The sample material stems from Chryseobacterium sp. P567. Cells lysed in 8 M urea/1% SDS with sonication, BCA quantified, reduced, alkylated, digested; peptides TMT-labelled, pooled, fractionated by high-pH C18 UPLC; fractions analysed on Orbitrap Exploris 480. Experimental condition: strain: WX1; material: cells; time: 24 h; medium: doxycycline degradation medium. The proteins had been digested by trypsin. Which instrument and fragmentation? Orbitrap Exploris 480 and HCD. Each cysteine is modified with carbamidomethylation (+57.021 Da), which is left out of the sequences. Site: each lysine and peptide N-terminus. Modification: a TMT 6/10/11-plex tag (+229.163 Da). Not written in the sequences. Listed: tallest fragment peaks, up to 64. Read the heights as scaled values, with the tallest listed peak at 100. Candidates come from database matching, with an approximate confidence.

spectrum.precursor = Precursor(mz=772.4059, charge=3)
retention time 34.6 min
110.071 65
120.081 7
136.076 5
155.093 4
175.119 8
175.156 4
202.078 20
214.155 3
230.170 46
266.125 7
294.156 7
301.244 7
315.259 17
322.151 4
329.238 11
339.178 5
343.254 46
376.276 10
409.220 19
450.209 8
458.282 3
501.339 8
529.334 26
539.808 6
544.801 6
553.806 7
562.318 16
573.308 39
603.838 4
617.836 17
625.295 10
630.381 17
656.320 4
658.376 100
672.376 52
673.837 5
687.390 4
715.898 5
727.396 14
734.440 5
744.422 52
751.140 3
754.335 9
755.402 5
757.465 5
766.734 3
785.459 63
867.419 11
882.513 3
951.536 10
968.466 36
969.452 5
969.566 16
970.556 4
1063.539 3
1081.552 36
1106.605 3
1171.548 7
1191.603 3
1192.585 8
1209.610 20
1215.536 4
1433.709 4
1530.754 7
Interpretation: VEDVIPSHQITLETDFSR
How sure: 0.99
Modified residues: only the fixed ones; Monoisotopic mass: 2314.2008 Da; Share of listed intensity explained: 57%; Bonds covered: 15 of 17; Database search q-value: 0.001
Assignments:
Imm-H: 110.07
b5: 785.46
b4: 672.38
intact tag: 230.17
b3: 573.31
y8: 968.47
y9: 1081.55
y10: 1209.61
y3: 409.22
b9++: 617.84
y7: 867.42
b1: 329.24
b7-H2O: 951.54
y5: 625.30
y6: 754.34
y10-NH3: 1192.59
internal PSHQ: 450.21
y1: 175.12
b8++: 553.81
internal HQ: 266.13
a1: 301.24
Imm-F: 120.08
y13: 1530.75
b8-H2O++: 544.80
a5: 757.47
y11++: 673.84
b11-H2O++: 715.90
y12: 1433.71
internal PSH: 322.15
p-NH3+++: 766.73
b2: 458.28
b8: 1106.61
y9-H2O: 1063.54
y10-H2O: 1191.60
b6: 882.51